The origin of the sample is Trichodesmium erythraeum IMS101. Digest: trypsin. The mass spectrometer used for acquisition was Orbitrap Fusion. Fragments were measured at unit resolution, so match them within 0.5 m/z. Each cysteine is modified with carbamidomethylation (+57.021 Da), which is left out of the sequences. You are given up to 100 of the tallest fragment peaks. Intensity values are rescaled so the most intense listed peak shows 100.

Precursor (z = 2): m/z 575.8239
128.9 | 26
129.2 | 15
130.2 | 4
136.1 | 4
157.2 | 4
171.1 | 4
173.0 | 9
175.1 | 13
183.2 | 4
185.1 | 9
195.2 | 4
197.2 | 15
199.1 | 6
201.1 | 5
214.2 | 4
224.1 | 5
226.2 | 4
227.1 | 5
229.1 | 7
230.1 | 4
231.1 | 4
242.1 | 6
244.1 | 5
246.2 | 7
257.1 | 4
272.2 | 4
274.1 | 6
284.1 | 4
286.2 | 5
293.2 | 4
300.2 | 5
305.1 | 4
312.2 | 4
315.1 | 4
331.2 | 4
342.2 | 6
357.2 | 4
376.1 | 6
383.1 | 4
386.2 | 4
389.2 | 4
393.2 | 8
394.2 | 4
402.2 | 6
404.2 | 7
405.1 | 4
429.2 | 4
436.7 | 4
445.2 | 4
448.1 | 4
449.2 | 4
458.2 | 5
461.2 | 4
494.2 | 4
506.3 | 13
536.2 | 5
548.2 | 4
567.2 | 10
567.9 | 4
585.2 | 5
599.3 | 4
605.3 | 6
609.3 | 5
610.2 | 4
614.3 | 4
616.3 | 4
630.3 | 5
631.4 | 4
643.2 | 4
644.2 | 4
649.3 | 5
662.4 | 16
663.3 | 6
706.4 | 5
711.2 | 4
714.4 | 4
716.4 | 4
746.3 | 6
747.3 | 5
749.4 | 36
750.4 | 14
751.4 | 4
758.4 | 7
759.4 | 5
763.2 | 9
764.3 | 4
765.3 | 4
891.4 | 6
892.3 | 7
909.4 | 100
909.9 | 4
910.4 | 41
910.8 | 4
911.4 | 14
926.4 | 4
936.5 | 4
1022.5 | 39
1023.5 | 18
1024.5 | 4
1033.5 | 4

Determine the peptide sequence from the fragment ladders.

The precursor has m/z 575.8239 and charge 2+, which gives a neutral mass of 1149.633 Da.

In the y series, reading runs from the C-terminus and begins at water plus a proton (19.018):
y1 175.1: +156.1 = R
y2 246.2: +71.1 = A
y3 393.2: +147.0 = F
y4 506.3: +113.1 = L/I
y5 605.3: +99.0 = V
y6 662.4: +57.1 = G
y7 749.4: +87.0 = S
y8 909.4: +160.0 = C(+57.02)
y9 1022.5: +113.1 = L/I
From the final y ion to the full peptide (MH+): 128.1 = K/Q

b series from the N-terminal end, starting value H+ (1.007):
b2 242.1: +241.1 = a gap that may be K/Q + L/I (this step gives no order)
b3 402.2: +160.1 = C(+57.02)
b? 758.4: +356.2 = residues left unassigned
Going from the last b ion to the whole peptide (MH+ minus water): 374.2 = residues left unassigned

Record: peptide KICSGVIFAR, matched; mass 1149.633 Da, calculated. The ladders do not distinguish L from I or K from Q.

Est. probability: 99%
Fragment ions: 909.4: y8, 1022.5: y9, 749.4: y7, 1023.5: y9 iso1, 662.4: y6, 750.4: y7 iso1, 175.1: y1, 506.3: y4, 393.2: y3, 758.4: b7, 892.3: y8-NH3, 229.1: y2-NH3, 246.2: y2, 242.1: b2, 663.3: y6 iso1, 402.2: b3, 376.1: y3-NH3, 605.3: y5, 224.1: b2-H2O, 461.2: a4, 214.2: a2